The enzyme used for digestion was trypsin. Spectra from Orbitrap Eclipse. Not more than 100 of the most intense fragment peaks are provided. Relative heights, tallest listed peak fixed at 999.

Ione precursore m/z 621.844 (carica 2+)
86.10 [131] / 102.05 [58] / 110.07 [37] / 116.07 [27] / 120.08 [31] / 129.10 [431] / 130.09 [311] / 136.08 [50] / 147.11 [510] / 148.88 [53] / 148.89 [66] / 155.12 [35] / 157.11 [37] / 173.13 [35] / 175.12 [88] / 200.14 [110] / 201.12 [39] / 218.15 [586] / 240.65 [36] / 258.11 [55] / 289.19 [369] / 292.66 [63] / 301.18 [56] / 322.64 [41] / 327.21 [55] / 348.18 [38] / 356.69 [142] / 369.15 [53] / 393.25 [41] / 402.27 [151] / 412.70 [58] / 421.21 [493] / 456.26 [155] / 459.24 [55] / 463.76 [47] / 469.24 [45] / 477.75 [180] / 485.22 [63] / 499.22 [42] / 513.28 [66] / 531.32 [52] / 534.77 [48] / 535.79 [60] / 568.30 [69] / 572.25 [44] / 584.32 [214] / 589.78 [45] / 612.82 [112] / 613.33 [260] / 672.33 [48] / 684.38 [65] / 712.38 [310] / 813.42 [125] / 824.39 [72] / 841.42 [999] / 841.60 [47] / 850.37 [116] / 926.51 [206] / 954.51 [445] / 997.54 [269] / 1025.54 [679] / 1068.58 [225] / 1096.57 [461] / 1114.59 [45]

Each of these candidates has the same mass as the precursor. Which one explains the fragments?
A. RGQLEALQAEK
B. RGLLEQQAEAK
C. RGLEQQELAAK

The answer is C. b and y ions matched in the spectrum: 4 for A, 6 for B and 18 for C.

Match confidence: 99%
Annotated peaks: 86.10 [imm(L/I)], 102.05 [imm(E)], 129.10 [y1-H2O+], 130.09 [y1-NH3+], 147.11 [y1+], 200.14 [y2-H2O+], 201.12 [y2-NH3+], 218.15 [y2+], 258.11 [internal EQ], 289.19 [y3+], 292.66 [b5++], 327.21 [b3+], 348.18 [b6-NH3++], 356.69 [b6++], 402.27 [y4+], 412.70 [b7-NH3++], 421.21 [b7++], 456.26 [b4+], 469.24 [b8-NH3++], 477.75 [b8++], 513.28 [b9++], 531.32 [y5+], 584.32 [b5+], 613.33 [parent-NH3++], 684.38 [a6+], 712.38 [b6+], 813.42 [a7+], 824.39 [b7-NH3+], 841.42 [b7+], 926.51 [a8+], 954.51 [b8+], 997.54 [a9+], 1025.54 [b9+], 1068.58 [y10-H2O+], 1096.57 [b10+]